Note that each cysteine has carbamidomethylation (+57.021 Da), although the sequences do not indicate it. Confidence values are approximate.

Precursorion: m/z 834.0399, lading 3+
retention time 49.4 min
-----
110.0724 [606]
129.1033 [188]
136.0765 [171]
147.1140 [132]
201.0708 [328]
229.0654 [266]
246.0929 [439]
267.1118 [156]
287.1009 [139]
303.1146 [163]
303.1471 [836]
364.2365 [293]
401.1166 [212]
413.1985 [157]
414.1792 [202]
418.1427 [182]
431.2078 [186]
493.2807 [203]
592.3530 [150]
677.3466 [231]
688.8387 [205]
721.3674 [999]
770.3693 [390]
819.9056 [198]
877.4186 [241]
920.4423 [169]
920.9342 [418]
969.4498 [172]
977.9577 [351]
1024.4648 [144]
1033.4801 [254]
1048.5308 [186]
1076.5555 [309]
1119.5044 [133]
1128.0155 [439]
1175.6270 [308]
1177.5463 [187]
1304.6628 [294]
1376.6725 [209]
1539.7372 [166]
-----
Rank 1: MNGDQNSDVYAQEKQDFVQHF
Match confidence: 99%
Mods: none
Molecular formula: C107H154N30O38S
Precursor mass error: +8.7 ppm
Explained intensity: 66%
Bonds covered: 14 of 20
Species: Homo sapiens
Precursor neutral mass: 2499.098 Da
Peaks accounted for:
110.07 → imm. H
136.08 → imm. Y
229.07 → b2-NH3+
246.09 → b2+
287.10 → int. NGD
303.11 → b3+
303.15 → y2+
401.12 → b4-NH3+
413.20 → y3-H2O+
414.18 → y3-NH3+
418.14 → b4+
431.21 → y3+
677.35 → y5+
688.84 → y11++
770.37 → y12++
819.91 → y13++
877.42 → y14++
920.44 → y7+
920.93 → y15++
969.45 → y16-NH3++
977.96 → y16++
1033.48 → y17-NH3++
1048.53 → y8+
1119.50 → y19-NH3++
1128.02 → y19++
1376.67 → y11+
1539.74 → y12+

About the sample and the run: The sample material stems from Homo sapiens. Precursors were fragmented using HCD.